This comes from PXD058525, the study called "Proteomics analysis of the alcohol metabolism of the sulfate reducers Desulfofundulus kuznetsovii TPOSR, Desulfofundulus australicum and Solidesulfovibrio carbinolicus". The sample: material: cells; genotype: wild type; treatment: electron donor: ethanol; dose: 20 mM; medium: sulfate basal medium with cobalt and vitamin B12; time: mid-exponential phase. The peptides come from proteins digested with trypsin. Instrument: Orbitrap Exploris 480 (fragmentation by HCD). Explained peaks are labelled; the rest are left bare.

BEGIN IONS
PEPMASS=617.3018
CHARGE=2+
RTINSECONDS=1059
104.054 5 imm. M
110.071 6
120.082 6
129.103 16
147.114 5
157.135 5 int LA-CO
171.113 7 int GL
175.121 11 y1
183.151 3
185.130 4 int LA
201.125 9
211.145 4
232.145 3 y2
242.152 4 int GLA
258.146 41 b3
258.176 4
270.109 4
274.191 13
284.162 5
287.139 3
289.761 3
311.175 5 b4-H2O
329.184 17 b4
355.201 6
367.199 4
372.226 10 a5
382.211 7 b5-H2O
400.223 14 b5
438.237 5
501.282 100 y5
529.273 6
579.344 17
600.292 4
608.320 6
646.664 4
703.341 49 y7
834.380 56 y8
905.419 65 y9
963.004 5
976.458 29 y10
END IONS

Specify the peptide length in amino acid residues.
Its length is 13 residues.

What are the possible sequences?
SGLAAMSDPATGR
Confidence: secure

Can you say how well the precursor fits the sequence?
theoretical_mz=617.2982; error=+5.8 ppm.

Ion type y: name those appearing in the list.
y1, y2, y5, y7, y8, y9 and y10.